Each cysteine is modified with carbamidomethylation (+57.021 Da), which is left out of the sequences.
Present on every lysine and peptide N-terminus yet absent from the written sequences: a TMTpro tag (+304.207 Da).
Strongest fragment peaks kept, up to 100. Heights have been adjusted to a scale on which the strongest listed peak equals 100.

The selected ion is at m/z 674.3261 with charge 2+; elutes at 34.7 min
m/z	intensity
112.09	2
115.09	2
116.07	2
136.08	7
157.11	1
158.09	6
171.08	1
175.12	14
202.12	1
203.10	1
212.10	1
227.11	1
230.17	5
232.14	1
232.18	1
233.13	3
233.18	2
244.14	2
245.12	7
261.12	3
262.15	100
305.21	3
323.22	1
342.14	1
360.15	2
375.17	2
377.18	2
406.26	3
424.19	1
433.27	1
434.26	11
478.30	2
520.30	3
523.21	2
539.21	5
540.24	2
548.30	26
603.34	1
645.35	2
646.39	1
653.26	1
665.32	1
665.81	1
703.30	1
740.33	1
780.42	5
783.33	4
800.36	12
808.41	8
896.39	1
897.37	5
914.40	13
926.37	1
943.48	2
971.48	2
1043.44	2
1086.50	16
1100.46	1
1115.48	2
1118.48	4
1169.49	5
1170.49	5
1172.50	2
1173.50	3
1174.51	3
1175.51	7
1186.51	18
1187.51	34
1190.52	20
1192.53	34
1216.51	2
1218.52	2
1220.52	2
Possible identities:
#1 ENPYYDSR [almost certain, 99%]
Modifications: only the fixed ones
Elemental formula: C53[13C]7H87N13[15N]2O20
Monoisotopic mass: 1346.6427 Da
Bonds covered: 7 of 7
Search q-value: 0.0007
Source protein: Clathrin heavy chain 1 (CLTC, Q00610)
Location: 896-903
Order not shown by the fragments: none
Peak identities: y2 (262.15) | b2 (548.30) | b6 (1086.50) | y1 (175.12) | y7 (914.40) | y6 (800.36) | b1 (434.26) | b4 (808.41) | y2-NH3 (245.12) | immonium Y (136.08) | y1-NH3 (158.09) | y7-NH3 (897.37) | int(PYYD) (539.21) | a4 (780.42) | y6-NH3 (783.33) | int(PY) (261.12) | int(PY-CO) (233.13) | intact tag (305.21) | a2 (520.30) | a1 (406.26) | y3 (377.18) | y3-NH3 (360.15) | b3 (645.35) | y4-NH3 (523.21) | b5 (971.48) | y2-H2O (244.14) | immonium R-NH3 (112.09) | int(NPY) (375.17) | a5 (943.48) | y4 (540.24) | y1-H2O (157.11) | parent-H2O++ (665.32) | int(PYY) (424.19) | y5 (703.30) | parent-NH3++ (665.81) | int(NP) (212.10) | y7-H2O (896.39)

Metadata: Taxonomy: Homo sapiens. Digestion protease: trypsin. Spectra were recorded on Orbitrap Exploris 480 using HCD fragmentation.